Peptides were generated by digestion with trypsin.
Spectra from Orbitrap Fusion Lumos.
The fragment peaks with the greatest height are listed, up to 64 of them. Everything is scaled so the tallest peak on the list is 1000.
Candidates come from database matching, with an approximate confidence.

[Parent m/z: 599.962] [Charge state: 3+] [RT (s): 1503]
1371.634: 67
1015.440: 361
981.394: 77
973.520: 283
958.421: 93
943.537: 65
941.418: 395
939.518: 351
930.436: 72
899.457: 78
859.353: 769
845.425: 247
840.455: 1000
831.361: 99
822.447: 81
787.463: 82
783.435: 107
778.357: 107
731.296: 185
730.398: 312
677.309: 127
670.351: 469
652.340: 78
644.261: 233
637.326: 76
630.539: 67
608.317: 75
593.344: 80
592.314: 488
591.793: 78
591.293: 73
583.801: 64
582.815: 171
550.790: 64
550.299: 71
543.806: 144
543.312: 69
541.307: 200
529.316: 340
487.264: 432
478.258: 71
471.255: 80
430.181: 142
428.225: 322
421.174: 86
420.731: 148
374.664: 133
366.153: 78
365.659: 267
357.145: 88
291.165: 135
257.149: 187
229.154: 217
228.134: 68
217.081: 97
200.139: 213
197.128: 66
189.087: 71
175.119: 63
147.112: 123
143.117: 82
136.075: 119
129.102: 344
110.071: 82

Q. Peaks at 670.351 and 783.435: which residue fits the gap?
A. Between the peaks lies a gap of 113.084, matching leucine or isoleucine (L/I), for which the residue mass is 113.084.

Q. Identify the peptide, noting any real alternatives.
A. {"DERDQSQVGIEIHSGK": "very strong"}

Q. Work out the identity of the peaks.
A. y8 (840.455) | b7 (859.353) | y6 (670.351) | b9 (1015.440) | y9 (939.518) | y1-H2O (129.102) | y4 (428.225) | b5 (644.261) | internal-QV-CO (200.139) | y5 (541.307) | b6 (731.296) | y8²⁺ (420.731) | b7²⁺ (430.181) | y3 (291.165) | b12-NH3²⁺ (677.309) | y1 (147.112) | y7 (783.435) | a7 (831.361) | a2 (217.081) | b8 (958.421) | b6-H2O²⁺ (357.145) | b7-H2O²⁺ (421.174) | H immonium (110.071) | y8-H2O (822.447) | b6²⁺ (366.153) | y6-H2O (652.340) | internal-QV (228.134)

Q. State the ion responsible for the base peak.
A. m/z 840.455 is due to y8, that is, the last 8 residues (GIEIHSGK), charge 1+.

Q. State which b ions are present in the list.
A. b5, b6, b7, b8 and b9.